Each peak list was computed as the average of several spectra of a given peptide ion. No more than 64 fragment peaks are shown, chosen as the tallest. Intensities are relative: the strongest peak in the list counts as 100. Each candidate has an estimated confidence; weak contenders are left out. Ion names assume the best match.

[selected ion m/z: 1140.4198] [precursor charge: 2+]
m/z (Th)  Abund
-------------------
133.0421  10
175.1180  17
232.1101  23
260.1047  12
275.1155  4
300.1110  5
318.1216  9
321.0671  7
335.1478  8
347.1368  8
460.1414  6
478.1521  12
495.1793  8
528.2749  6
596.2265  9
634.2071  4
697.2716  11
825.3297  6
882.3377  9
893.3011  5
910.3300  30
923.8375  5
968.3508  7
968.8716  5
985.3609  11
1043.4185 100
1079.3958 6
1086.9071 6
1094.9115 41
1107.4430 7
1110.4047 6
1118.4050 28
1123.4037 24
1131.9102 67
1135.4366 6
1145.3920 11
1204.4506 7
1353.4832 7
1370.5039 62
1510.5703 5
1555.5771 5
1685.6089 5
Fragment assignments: {"133.0421": "a_1", "175.1180": "y_1", "232.1101": "a_2", "260.1047": "b_2", "318.1216": "y_2-NH3", "321.0671": "int C[Carbamidomethyl]C[Carbamidomethyl]", "335.1478": "y_2", "347.1368": "b_3", "478.1521": "y_3-NH3", "495.1793": "y_3", "596.2265": "y_4", "697.2716": "y_5", "825.3297": "y_6", "882.3377": "a_7", "910.3300": "b_7", "923.8375": "y_13 2+", "985.3609": "y_7", "1107.4430": "a_9", "1118.4050": "b_9-NH3", "1131.9102": "prec-NH3 2+", "1135.4366": "b_9", "1145.3920": "y_8", "1353.4832": "y_10-NH3", "1370.5039": "y_10"}
Sequences that fit:
1. C[Carbamidomethyl]VSSC[Carbamidomethyl]C[Carbamidomethyl]RPQC[Carbamidomethyl]C[Carbamidomethyl]QTTC[Carbamidomethyl]C[Carbamidomethyl]R	near certain, 99%
Modifications: carbamidomethylation on C1, carbamidomethylation on C5, carbamidomethylation on C6, carbamidomethylation on C10, carbamidomethylation on C11, carbamidomethylation on C15 and carbamidomethylation on C16 | Molecular formula: C81H138N32O31S7 | Calculated monoisotopic mass: 2278.8251 Da | Bonds covered: 12 of 16 | Protein: Keratin-associated protein 4-4 (KRTAP4-4, Q9BYR3) | Order not fixed by the main ion series: C1-V2, C5-R7, P8-Q9

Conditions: The sample was prepared from Homo sapiens. Fragmentation was done with HCD.